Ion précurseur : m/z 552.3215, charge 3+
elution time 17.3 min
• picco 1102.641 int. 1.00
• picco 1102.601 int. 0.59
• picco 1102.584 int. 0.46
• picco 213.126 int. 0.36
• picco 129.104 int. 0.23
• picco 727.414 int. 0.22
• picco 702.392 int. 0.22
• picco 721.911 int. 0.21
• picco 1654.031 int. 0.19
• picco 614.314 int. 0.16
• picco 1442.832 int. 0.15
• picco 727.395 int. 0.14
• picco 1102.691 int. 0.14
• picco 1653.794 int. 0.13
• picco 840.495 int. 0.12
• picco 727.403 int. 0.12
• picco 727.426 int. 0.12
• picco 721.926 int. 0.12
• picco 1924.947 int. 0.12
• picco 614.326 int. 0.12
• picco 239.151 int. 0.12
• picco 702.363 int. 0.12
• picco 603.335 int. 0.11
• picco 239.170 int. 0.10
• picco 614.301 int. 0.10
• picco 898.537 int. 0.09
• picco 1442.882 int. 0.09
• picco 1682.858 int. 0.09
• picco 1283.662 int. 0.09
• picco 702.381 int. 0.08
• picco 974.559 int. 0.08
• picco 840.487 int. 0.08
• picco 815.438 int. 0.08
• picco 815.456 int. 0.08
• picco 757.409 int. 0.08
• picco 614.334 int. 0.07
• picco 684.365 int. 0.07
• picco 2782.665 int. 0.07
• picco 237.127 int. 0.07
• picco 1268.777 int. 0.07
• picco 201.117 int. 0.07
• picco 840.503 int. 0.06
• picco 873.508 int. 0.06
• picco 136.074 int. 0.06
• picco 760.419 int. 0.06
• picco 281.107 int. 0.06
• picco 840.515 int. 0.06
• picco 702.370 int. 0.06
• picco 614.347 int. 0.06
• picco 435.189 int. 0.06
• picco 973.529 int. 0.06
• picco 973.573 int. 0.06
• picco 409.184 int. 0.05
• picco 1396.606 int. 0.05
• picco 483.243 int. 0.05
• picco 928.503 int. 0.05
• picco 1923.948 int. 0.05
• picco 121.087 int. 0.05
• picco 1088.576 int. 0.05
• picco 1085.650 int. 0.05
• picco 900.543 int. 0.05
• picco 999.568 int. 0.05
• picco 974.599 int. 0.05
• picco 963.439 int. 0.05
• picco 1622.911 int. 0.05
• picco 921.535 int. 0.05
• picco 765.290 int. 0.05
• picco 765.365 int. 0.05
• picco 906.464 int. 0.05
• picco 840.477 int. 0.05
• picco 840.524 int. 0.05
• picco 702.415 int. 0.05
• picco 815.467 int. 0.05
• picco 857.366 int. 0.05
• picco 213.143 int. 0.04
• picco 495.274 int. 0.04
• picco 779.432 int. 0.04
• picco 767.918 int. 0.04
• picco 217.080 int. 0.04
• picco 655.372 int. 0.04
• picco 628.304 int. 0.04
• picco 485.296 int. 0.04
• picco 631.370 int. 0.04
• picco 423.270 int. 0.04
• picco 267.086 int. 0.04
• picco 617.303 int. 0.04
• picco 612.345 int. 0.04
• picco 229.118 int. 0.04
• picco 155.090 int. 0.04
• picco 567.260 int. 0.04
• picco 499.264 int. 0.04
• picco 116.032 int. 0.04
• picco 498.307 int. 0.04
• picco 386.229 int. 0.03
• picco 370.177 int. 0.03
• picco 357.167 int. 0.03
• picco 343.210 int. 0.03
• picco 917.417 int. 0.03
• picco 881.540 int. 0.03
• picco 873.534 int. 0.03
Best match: KASAATTAILIARSSPP
Posterior probability: 90%
Modifications: none | Elemental formula: C72H127N21O23 | Bond coverage: 6 of 16 | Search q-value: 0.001 | Source protein: Glia-derived nexin (SERPINE2, P07093) | Protein positions: 353-369 | Protein's organism: Homo sapiens | Neutral mass: 1653.943 Da | Order not shown by the fragments: K1-A8, A12-R13
Fragment matches: 213.126: y2, 614.314: b7-NH3, 614.326: y6, 684.365: b8-H2O, 702.381: b8, 721.926: b15^2, 727.414: y7, 815.467: b9, 840.495: y8, 1268.777: b13, 1442.832: b15

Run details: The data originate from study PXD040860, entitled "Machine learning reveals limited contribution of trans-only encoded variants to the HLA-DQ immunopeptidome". Sample from Homo sapiens. Sample details: run type: fraction series; strain: IHW09052; material: HLA-homozygous B lymphoblastoid cells; medium: RPMI with 15% fetal bovine serum and sodium pyruvate; extract: HLA-DQ-bound peptides (SPVL3 antibody affinity eluate); fraction: RP-HPLC fraction 21. Peptides analyzed as is, no protease digest. Measured on TripleTOF 5600.